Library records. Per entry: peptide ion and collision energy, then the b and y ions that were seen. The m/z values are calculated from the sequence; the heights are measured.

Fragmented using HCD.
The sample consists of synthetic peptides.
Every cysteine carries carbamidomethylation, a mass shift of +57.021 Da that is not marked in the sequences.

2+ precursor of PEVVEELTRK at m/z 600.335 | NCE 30
147.113	26 [y1]
227.103	100 [b2]
326.171	75 [b3]
404.262	5 [y3]
425.239	20 [b4]
487.287	17 [y8²⁺]
517.346	14 [y4]
527.282	19 [b9²⁺]
551.809	15 [y9²⁺]
554.282	10 [b5]
646.388	32 [y5]
775.431	74 [y6]
874.499	71 [y7]
973.568	75 [y8]
1102.610	28 [y9]

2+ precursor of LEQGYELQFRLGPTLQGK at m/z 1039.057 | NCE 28
332.193	50 [y3]
700.399	50 [y7]
853.965	25 [y15²⁺]
917.994	100 [y16²⁺]
937.494	25 [b16²⁺]
969.584	25 [y9]
1116.652	50 [y10]
1244.711	25 [y11]
1434.738	25 [b12]
1486.838	25 [y13]

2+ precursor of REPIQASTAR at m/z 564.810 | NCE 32
175.119	67 [y1]
286.151	67 [b2]
843.468	100 [y8]
954.500	33 [b9]
972.511	50 [y9]

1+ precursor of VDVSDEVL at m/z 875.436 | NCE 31
132.102	6 [y1]
215.103	57 [b2]
231.170	12 [y2]
314.171	52 [b3]
401.203	23 [b4]
516.230	29 [b5]
645.273	100 [b6]
744.341	11 [b7]

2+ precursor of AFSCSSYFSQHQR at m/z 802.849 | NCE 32
175.119	41 [y1]
219.113	59 [b2]
303.178	27 [y2]
306.145	15 [b3]
440.236	54 [y3]
650.280	21 [y10²⁺]
655.327	65 [y5]
693.796	40 [y11²⁺]
965.459	71 [y7]
1052.491	82 [y8]
1139.523	100 [y9]
1299.553	24 [y10]
1386.586	62 [y11]

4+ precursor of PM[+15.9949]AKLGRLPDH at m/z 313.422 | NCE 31
156.077	100 [y1]
184.582	1 [y3²⁺]
245.095	35 [b2]
257.483	2 [b7³⁺]
269.821	2 [y7³⁺]
271.104	12 [y2]
279.159	1 [b5²⁺]
312.519	2 [y8³⁺]
316.133	12 [b3]
336.198	18 [y9³⁺]
347.685	54 [y6²⁺]
368.156	15 [y3]
385.210	4 [y10³⁺]
385.721	2 [b7²⁺]
404.227	55 [y7²⁺]
468.275	13 [y8²⁺]
481.241	4 [y4]
503.793	3 [y9²⁺]
557.312	6 [b5]
637.342	1 [y5]
694.363	12 [y6]
807.447	8 [y7]

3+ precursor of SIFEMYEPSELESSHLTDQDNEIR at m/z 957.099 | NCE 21
175.119	1 [y1]
201.123	16 [b2]
348.192	13 [b3]
477.234	21 [b4]
531.289	2 [y4]
608.275	10 [b5]
707.831	2 [y12²⁺]
771.338	7 [b6]
772.353	4 [y13²⁺]
774.374	4 [y6]
828.895	3 [y14²⁺]
889.401	1 [y7]
893.416	1 [y15²⁺]
900.381	9 [b7]
936.932	2 [y16²⁺]
985.458	100 [y17²⁺]
990.449	2 [y8]
1049.980	50 [y18²⁺]
1103.533	1 [y9]
1131.511	76 [y19²⁺]
1197.032	40 [y20²⁺]
1261.553	23 [y21²⁺]
1327.624	1 [y11]
1335.087	21 [y22²⁺]

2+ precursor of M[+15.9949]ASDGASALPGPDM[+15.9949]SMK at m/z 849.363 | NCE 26
219.080	7 [b2]
421.139	3 [b4]
478.160	5 [b5]
549.197	3 [b6]
707.266	11 [b8]
775.845	2 [y16²⁺]
781.322	6 [y7]
820.351	19 [b9]
878.375	100 [y8]
991.459	19 [y9]
1062.496	7 [y10]
1149.528	16 [y11]
1220.565	6 [y12]
1277.586	7 [y13]
1392.613	5 [y14]
1479.645	3 [y15]

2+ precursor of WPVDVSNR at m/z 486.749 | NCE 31
175.119	20 [y1]
284.139	7 [b2]
289.162	2 [y2]
376.194	27 [y3]
383.208	4 [b3]
393.709	50 [y7²⁺]
475.262	34 [y4]
498.235	1 [b4]
590.289	73 [y5]
689.358	46 [y6]
786.410	100 [y7]

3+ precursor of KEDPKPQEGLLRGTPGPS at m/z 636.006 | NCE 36
203.103	100 [y2]
258.145	5 [b2]
260.124	15 [y3]
348.190	2 [b6²⁺]
357.177	43 [y4]
373.172	56 [b3]
470.225	4 [b4]
505.251	1 [b9²⁺]
561.793	1 [b10²⁺]
598.320	12 [b5]
618.335	2 [b11²⁺]
654.849	30 [y13²⁺]
671.347	6 [y7]
695.372	2 [b6]
696.386	2 [b12²⁺]
718.896	7 [y14²⁺]
724.896	3 [b13²⁺]
767.423	44 [y15²⁺]
775.420	13 [b14²⁺]
784.431	11 [y8]
823.431	1 [b7]
824.936	2 [y16²⁺]
852.457	41 [b16²⁺]
889.458	4 [y17²⁺]
897.515	4 [y9]
954.537	20 [y10]
1083.579	14 [y11]
1211.638	3 [y12]
1308.691	19 [y13]

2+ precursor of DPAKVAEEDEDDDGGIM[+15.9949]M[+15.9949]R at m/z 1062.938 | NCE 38
175.119	19 [y1]
213.087	76 [b2]
284.124	100 [b3]
322.154	2 [y2]
412.219	49 [b4]
469.190	2 [y3]
511.287	57 [b5]
582.325	18 [b6]
696.317	19 [y6]
711.367	6 [b7]
811.344	8 [y7]
840.410	3 [b8]
926.371	2 [y8]
1170.440	2 [y10]
1414.510	2 [y12]
1486.582	44 [b14]
1614.589	3 [y14]

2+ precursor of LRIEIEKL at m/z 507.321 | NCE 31
132.102	8 [y1]
260.197	19 [y2]
270.192	3 [b2]
389.239	2 [y3]
441.774	2 [b7²⁺]
450.779	27 [y7²⁺]
512.319	32 [b4]
625.403	33 [b5]
744.450	2 [y6]
754.446	100 [b6]
882.541	16 [b7]
900.551	5 [y7]

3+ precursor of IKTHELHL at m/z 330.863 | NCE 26
132.102	18 [y1]
242.186	2 [b2]
269.161	29 [y2]
305.171	3 [b5²⁺]
324.677	29 [y5²⁺]
375.201	42 [y6²⁺]
382.245	16 [y3]
430.243	27 [b7²⁺]
439.248	100 [y7²⁺]
511.287	17 [y4]
609.336	12 [b5]
648.346	35 [y5]
749.394	29 [y6]

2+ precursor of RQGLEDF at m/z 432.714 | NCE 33
166.086	90 [y1]
281.113	31 [y2]
285.167	10 [b2]
342.188	29 [b3]
455.272	47 [b4]
584.315	68 [b5]
699.342	100 [b6]